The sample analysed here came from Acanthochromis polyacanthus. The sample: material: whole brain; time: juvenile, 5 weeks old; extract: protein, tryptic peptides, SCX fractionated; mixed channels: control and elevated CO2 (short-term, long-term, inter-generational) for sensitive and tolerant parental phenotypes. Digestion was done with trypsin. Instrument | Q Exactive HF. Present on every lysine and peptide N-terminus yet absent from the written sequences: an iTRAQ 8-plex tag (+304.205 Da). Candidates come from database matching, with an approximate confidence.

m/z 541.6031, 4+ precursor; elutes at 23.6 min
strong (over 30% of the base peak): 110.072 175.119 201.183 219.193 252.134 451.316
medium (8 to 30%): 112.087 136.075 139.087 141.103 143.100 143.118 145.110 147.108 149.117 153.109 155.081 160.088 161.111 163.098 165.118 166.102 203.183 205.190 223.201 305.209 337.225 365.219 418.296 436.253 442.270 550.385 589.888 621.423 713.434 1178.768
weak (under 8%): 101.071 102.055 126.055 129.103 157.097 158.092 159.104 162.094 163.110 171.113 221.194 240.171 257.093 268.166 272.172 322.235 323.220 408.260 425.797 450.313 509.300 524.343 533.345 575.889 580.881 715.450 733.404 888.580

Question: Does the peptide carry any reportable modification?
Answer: No modifications to list.

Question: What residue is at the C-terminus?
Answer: The residue is lysine (K).

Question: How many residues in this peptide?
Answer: The peptide has 12 residues.

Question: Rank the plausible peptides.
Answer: LKQSLPPGLAVK
Confidence: 99%

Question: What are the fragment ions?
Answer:
ion	m/z
Q immonium	101.071
PPG internal	252.134
PGL internal	268.166
whole tag	305.209
LPPG internal	365.219
b1	418.296
b2++	425.797
PPGLA internal	436.253
y1	451.316
b4-H2O++	524.343
b4++	533.345
y2	550.385
b5-H2O++	580.881
b5++	589.888
y3	621.423
b8++	715.450
y6	888.580
b5	1178.768

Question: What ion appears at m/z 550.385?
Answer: Peak at m/z 550.385, assigned y2: the last 2 residues (VK), charge 1+.